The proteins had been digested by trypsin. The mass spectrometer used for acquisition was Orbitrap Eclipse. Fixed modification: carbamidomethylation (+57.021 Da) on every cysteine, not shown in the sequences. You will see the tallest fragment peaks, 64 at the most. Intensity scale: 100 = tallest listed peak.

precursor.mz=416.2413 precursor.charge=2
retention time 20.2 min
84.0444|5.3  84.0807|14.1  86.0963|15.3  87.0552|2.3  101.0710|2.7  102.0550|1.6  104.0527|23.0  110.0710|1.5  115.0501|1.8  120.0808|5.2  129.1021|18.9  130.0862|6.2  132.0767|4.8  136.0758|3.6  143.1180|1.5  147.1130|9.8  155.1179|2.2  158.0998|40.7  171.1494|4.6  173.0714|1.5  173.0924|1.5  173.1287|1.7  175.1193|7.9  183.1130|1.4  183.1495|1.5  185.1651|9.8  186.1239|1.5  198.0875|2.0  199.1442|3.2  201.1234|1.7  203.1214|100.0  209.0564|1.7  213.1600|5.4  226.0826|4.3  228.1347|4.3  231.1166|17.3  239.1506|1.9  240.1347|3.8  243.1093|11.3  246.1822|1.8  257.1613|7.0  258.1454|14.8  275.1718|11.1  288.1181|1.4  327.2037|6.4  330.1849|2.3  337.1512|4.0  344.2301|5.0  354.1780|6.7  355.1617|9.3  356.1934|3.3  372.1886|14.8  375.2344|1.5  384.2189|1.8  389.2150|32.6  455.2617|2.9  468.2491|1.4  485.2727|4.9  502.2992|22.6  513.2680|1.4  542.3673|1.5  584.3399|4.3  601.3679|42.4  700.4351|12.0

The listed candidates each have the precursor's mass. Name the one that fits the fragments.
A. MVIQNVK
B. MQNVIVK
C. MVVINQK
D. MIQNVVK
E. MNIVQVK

C (MVVINQK). Count of matched b and y ions: 5 for A, 3 for B, 8 for C, 3 for D and 3 for E.

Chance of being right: 99%
Fragment annotation: 84.0444 immonium Q-NH3; 84.0807 immonium K-NH3; 86.0963 immonium L/I; 87.0552 immonium N; 101.0710 immonium Q; 104.0527 immonium M; 129.1021 y1-H2O; 130.0862 y1-NH3; 147.1130 y1; 171.1494 int(VV-CO); 185.1651 int(VI-CO); 199.1442 int(VV); 203.1214 a2; 213.1600 int(VI); 228.1347 int(IN); 231.1166 b2; 243.1093 int(NQ); 257.1613 y2-H2O; 258.1454 y2-NH3; 275.1718 y2; 327.2037 int(VIN); 330.1849 b3; 356.1934 int(INQ); 372.1886 y3-NH3; 389.2150 y3; 455.2617 int(VINQ); 485.2727 y4-NH3; 502.2992 y4; 584.3399 y5-NH3; 601.3679 y5; 700.4351 y6